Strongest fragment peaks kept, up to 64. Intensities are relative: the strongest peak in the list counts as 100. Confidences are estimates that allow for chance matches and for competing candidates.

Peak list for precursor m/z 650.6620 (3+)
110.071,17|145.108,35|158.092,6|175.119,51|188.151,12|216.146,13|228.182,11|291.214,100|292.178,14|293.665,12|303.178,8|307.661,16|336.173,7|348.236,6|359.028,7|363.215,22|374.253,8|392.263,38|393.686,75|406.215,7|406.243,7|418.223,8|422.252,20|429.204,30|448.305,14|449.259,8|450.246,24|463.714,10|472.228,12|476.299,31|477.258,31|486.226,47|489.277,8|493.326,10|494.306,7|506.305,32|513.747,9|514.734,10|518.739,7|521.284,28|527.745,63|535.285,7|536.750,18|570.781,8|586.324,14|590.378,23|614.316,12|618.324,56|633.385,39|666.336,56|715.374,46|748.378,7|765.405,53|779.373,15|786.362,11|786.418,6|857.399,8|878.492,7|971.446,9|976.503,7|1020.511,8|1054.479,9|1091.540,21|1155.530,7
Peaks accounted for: y1 +K(+144.10) 291.214, y2 +T 392.263, y3 +N 506.305, y4 +C(+57.02) 666.336, y5 +V 765.405, y6 +I 878.492, b1 +(+144.10)-F 292.178, b3 +NA 477.258, b4 +H 614.316, b4^2+ 307.661, b5^2+ +G 336.173, b6 +D 786.362, b6^2+ 393.686, b7 +A 857.399, b7^2+ 429.204, b8 +N 971.446, b8^2+ 486.226, b9^2+ +T 536.750, y2-H2O 374.253, y3-NH3 489.277, y5-NH3 748.378, b9-H2O 1054.479, b9-H2O^2+ 527.745, a3 449.259, a4 586.324, Imm-H 110.071, whole tag 145.108
Proposed peptides:
- (+144.10)-FNAHGDANTIVC(+57.02)NTK(+144.10), probability 99%
Modified residues: an iTRAQ 4-plex tag on the N-terminus, carbamidomethylation on C12 and an iTRAQ 4-plex tag on K15
Formula: C77[13C]6H132N24[15N]2O26S
Error: -1.4 ppm
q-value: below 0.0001
Protein match: Galectin-1 (Lgals1, P16045)
Protein positions: 50-64
Protein's organism: Mus musculus

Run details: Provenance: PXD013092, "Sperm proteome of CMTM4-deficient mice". Sampled organism(s): Mus musculus. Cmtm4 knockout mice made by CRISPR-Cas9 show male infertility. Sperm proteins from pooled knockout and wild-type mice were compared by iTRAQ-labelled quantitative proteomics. Proteins were proteolysed with trypsin. The mass spectrometer used for acquisition was Q Exactive.